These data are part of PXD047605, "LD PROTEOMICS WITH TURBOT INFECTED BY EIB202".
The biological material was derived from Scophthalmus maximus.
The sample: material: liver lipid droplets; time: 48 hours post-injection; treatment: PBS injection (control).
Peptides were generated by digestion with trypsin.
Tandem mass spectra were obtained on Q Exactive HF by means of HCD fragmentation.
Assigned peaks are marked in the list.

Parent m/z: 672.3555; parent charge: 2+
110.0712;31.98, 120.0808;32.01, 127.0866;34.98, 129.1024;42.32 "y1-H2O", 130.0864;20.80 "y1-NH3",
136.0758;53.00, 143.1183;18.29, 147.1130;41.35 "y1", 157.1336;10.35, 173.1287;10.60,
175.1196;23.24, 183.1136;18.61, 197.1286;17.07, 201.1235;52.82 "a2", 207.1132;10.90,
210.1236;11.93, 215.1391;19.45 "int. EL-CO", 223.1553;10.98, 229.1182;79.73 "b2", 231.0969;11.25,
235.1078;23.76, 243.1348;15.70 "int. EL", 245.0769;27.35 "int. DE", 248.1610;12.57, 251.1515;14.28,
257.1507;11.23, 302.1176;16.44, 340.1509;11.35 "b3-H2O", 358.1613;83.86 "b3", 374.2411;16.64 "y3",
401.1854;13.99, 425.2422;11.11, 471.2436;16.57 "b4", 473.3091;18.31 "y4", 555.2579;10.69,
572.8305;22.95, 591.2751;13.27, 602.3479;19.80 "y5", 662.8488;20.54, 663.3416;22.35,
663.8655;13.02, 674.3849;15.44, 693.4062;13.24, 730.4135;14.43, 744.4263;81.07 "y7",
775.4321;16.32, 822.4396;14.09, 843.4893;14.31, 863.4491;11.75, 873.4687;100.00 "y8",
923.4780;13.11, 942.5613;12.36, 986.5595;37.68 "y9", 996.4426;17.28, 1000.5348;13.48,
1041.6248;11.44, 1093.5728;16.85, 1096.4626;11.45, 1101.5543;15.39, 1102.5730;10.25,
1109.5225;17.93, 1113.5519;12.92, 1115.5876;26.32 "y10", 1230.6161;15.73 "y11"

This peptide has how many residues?
12 residues.

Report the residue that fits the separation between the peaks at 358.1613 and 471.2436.
Taking the difference yields 113.0823, in agreement with leucine or isoleucine (L/I), residue mass 113.0841.

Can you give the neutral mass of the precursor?
Taking the proton mass 1.00728 off the m/z and then multiplying by 2 gives 1342.696 Da.

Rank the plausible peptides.
LDELEAAEVNIK
Match confidence: almost certain, 99%